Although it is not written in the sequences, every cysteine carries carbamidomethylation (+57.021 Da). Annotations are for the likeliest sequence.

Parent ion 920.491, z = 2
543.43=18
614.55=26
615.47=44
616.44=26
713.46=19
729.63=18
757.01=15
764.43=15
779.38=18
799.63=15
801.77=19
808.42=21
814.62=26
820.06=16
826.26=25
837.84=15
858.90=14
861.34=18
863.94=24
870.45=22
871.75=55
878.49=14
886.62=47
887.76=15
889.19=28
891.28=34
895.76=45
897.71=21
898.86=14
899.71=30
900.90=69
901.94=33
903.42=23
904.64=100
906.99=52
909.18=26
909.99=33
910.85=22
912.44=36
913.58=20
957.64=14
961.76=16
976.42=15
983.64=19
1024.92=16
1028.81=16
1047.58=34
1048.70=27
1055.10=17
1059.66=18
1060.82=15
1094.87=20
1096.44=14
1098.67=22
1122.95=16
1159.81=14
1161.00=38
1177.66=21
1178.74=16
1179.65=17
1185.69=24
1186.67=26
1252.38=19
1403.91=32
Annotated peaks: none made
Candidate peptides: unknown
Observed mass: 1838.967 Da

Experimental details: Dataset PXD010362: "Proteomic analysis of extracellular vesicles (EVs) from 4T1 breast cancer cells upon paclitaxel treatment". The sample was obtained from Mus musculus. Instrument of acquisition: LTQ Orbitrap Elite. Expect fragment mass errors of up to 0.5 m/z.